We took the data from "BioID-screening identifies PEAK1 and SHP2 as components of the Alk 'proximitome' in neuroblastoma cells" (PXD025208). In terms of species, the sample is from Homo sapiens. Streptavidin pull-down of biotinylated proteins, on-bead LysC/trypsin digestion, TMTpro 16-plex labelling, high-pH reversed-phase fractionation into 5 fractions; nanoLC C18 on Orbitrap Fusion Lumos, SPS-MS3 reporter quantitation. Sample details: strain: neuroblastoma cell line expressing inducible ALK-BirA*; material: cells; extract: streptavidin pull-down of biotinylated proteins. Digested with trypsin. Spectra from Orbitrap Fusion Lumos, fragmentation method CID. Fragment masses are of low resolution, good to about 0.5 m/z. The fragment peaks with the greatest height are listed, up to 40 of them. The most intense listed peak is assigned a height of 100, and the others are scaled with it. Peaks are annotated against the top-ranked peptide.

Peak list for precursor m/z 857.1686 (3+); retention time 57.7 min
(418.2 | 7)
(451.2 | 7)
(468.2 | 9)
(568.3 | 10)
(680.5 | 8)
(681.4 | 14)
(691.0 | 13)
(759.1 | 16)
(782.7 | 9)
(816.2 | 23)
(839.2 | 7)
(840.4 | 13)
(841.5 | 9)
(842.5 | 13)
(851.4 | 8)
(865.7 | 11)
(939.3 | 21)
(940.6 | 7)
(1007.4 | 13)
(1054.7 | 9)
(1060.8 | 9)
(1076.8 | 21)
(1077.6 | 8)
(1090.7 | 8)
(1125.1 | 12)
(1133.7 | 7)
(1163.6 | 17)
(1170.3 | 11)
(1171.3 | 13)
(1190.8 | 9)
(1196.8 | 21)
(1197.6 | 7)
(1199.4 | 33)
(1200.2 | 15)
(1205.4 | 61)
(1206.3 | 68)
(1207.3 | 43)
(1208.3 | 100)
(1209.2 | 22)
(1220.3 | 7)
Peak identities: 816.2 (b9++); 939.3 (b11++ or y5+); 1076.8 (y13++); 759.1 (b8++); 681.4 (b7-H2O++); 840.4 (y4+); 865.7 (b10++); 1190.8 (y7+); 841.5 (y4+ M+1); 851.4 (prec-H2O+++); 418.2 (b1+); 451.2 (y1+)
Ranking:
1. (tmtpro)-IGTLEK(tmtpro)EHNVFQNK(tmtpro) (high)
Modifications: a TMTpro tag on the N-terminus, a TMTpro tag on K6 and a TMTpro tag on K14
Molecular formula: C97[13C]21H192N24[15N]6O32
Error: -0.2 ppm
Matched intensity: 22%
Bond coverage: 6 of 13
Species: Homo sapiens